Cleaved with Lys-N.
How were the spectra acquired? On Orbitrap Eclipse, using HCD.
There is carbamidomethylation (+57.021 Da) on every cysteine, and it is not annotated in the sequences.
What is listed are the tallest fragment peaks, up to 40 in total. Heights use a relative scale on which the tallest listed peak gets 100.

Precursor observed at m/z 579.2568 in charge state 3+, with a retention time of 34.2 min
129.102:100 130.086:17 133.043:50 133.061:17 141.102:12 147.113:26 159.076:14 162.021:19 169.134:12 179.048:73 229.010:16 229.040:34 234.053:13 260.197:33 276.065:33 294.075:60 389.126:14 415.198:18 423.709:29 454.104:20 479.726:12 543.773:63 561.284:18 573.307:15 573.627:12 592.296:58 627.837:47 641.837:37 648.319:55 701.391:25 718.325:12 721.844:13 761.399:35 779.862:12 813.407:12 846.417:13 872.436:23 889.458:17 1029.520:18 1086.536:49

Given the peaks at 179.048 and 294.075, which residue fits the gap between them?
Gap: 115.027 | Match: aspartate (D) | Residue mass: 115.027

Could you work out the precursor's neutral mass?
The calculation (m/z − 1.00728) × 3 returns 1734.749 Da.

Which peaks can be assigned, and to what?
133.043: imm C(cam)
179.048: y1
276.065: y2-H2O
294.075: y2
454.104: y3
543.773: b10++
592.296: b11++
641.837: b12++
701.391: b6
721.844: b13++
1029.520: b9
1086.536: b10

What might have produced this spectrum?
- KTSIRDPCAGPVCDC: 99%

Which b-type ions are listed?
b6, b9, b10, b11, b12 and b13.